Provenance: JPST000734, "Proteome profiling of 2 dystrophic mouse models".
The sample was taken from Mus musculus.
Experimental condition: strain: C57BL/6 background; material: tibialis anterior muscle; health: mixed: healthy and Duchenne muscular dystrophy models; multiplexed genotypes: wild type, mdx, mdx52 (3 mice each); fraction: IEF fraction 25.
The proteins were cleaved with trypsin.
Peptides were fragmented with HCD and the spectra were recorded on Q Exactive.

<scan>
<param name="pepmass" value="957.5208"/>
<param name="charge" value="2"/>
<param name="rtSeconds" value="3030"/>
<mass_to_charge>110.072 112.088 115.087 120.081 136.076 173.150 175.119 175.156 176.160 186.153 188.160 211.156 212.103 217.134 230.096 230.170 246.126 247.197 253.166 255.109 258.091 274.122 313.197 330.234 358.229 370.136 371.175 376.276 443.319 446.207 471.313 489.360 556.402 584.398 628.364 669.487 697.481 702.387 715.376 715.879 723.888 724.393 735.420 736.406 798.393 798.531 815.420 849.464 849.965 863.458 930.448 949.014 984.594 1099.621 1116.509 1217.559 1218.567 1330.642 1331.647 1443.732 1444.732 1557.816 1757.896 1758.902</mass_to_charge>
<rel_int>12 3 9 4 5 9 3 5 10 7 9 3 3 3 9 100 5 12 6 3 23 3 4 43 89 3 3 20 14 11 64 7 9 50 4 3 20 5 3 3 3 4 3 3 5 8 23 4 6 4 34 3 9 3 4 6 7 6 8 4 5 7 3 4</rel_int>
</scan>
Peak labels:
  112.088 Imm-R-NH3
  212.103 int(NP)
  230.096 int(PC[Carbamidomethyl]-CO)
  230.170 tag ion
  246.126 int(C[Carbamidomethyl]I-CO)
  258.091 int(PC[Carbamidomethyl])
  274.122 int(C[Carbamidomethyl]I)
  330.234 a1+
  358.229 b1+
  371.175 int(PC[Carbamidomethyl]I)
  443.319 a2+
  446.207 y4+
  471.313 b2+
  556.402 a3+
  584.398 b3+
  628.364 b9++
  669.487 a4+
  697.481 b4+
  798.393 y7-NH3+
  798.531 b5+
  815.420 y7+
  863.458 b13++
  930.448 y8+
  949.014 parent-NH3++
  984.594 b7+
  1099.621 b8+
  1116.509 y10+
  1217.559 y11+
  1218.567 y11+ iso1
  1330.642 y12+
  1331.647 y12+ iso1
  1443.732 y13+
  1444.732 y13+ iso1
Ranking:
* [TMT6plex]-QLLLTADDRVNPC[Carbamidomethyl]IG | 0.99
Mods: a TMT 6/10/11-plex tag on the N-terminus and carbamidomethylation on C13
Formula: C79[13C]4H141N22[15N]O26S
Calculated monoisotopic mass: 1913.0243 Da
Backbone bonds with an ion: 10 of 14
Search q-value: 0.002
Specificity: one end was not made by the enzyme
Residues whose order the peaks leave open: A6-D7, V10-N11, P12-C13, I14-G15